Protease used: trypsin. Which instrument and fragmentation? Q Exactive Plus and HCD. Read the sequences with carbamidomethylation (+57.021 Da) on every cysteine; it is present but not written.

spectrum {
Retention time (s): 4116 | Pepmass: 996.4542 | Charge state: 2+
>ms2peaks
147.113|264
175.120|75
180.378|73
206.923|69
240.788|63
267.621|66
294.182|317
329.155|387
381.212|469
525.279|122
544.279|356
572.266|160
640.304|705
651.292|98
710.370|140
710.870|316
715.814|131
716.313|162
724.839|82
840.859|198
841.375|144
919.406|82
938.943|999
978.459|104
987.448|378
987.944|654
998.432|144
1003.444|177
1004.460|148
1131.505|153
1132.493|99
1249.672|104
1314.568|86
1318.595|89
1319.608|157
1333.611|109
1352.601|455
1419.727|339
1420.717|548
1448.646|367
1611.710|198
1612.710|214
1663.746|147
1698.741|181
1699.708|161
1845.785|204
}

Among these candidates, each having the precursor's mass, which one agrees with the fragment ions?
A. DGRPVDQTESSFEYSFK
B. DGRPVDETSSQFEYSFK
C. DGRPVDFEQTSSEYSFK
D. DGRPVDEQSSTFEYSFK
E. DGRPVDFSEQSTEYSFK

DGRPVDFSEQSTEYSFK, labeled E.

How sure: 99%
Ions assigned: y1 147.113 | y2 294.182 | y3 381.212 | y4 544.279 | y11 1352.601 | y14 1663.746 | y16++ 938.943 | b3 329.155 | b5 525.279 | b6 640.304 | b9 1003.444 | b10 1131.505 | b12 1319.608 | b13 1448.646 | b14 1611.710 | b15 1698.741 | b16 1845.785 | b12-H2O++ 651.292 | b13-H2O++ 715.814 | b13-NH3++ 716.313 | b15-H2O++ 840.859 | prec-H2O++ 987.448 | prec-NH3++ 987.944 | b14 iso1 1612.710